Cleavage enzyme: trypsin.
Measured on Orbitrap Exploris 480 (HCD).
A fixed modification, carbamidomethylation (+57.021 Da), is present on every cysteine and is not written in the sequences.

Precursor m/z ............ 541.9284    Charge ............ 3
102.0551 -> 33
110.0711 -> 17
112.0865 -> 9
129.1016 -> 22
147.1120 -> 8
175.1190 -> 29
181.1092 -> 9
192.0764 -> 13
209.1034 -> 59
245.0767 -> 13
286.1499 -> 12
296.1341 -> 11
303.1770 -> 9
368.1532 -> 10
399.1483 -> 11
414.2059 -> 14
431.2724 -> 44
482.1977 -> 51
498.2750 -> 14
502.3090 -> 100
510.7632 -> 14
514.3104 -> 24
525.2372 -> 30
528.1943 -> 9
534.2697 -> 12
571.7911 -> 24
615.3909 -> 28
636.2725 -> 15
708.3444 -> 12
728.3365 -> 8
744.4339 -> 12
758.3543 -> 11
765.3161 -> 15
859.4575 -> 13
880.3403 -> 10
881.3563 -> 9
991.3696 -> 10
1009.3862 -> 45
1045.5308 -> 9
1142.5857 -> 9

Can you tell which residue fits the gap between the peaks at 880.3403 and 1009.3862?
Gap of 129.0459 observed, consistent with residue mass 129.0426 for glutamate (E).

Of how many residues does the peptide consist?
Length: 16 residues.

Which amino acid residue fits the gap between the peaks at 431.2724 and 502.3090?
Spacing 71.0366 -> alanine (A), residue mass 71.0371.

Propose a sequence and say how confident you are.
AHSDAPGEDEIAGARK
P(correct): 99%

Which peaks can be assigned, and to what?
imm E: 102.0551
imm H: 110.0711
imm R-NH3: 112.0865
y1-H2O: 129.1016
y1: 147.1120
a2: 181.1092
b2: 209.1034
internal ED: 245.0767
b3: 296.1341
internal PGED: 399.1483
y4: 431.2724
b5: 482.1977
y5: 502.3090
internal PGEDE: 528.1943
y11++: 571.7911
y6: 615.3909
b7: 636.2725
y14++: 708.3444
y7: 744.4339
b8: 765.3161
y8: 859.4575
b9: 880.3403
b10-H2O: 991.3696
b10: 1009.3862
y10: 1045.5308
y11: 1142.5857